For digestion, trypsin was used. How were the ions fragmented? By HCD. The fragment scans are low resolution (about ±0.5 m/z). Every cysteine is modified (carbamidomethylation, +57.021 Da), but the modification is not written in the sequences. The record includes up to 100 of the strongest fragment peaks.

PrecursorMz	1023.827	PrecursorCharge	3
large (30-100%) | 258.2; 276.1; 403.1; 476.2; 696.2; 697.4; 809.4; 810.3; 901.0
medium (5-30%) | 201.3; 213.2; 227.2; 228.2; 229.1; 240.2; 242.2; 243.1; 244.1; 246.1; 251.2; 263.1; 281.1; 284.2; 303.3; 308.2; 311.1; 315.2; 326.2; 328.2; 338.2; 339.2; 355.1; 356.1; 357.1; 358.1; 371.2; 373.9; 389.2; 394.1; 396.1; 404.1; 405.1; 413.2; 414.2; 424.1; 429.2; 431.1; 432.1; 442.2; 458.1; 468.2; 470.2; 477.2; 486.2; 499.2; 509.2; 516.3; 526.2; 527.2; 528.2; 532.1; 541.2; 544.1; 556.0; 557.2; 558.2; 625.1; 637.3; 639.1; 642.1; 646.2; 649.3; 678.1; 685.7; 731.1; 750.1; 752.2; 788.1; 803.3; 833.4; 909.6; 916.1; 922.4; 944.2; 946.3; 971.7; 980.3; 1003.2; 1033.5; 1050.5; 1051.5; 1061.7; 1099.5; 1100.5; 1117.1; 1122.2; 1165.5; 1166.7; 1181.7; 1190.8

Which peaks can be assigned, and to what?
276.1	y2 +EK
389.2	y3 +I
476.2	y4 +S
639.1	y5 +Y
696.2	y6 +G
809.4	y7 +L
922.4	y8 +I
1050.5	y9 +Q
1165.5	y10 +D
916.1	y16(2+)
1061.7	y18(2+) +YQ
246.1	b3 +GMG
373.9	b4 +Q
431.1	b5 +G
544.1	b6 +L
357.1	b4-NH3
403.1	a5
477.2	y4 M+1
697.4	y6 M+1
810.3	y7 M+1
1051.5	y9 M+1

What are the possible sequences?
1) GMGQGLFEQYQHLTDQADQILGYSIEK | 99%

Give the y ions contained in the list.
y2, y3, y4, y5, y6, y7, y8, y9, y10, y16 and y18.

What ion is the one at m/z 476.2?
The signal at m/z 476.2 corresponds to y4, namely the last 4 residues (SIEK), charge 1+.